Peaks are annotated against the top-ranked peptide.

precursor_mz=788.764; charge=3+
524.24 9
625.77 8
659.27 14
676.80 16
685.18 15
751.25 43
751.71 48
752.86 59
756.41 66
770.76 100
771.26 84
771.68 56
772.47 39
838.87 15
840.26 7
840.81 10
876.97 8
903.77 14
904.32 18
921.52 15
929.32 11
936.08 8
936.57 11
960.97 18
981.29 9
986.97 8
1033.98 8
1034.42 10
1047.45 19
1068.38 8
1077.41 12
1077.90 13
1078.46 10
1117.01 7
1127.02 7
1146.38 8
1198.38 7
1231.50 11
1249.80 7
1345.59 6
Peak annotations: {"685.18": "y5", "751.25": "y19+++", "838.87": "y14++", "840.81": "b15++", "903.77": "y15++", "921.52": "y7", "960.97": "y16++", "1033.98": "y17++", "1034.42": "y8", "1077.90": "y18++", "1117.01": "y19-H2O++", "1231.50": "b11"}
ID: IPSFLMSNILDVLHVIYFSR
ID confidence: 0.90
Modifications: none
Theoretical neutral mass: 2363.2712 Da
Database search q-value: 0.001
Protein: U3 small nucleolar RNA-associated protein 10 (UTP10, P42945)
Protein positions: 1411-1430
Protein's organism: Saccharomyces cerevisiae
Measured neutral mass: 2363.270 Da

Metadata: The sample comes from Saccharomyces cerevisiae. Protease used: trypsin. Run on Orbitrap Eclipse. The fragment scans are low resolution (about ±0.5 m/z).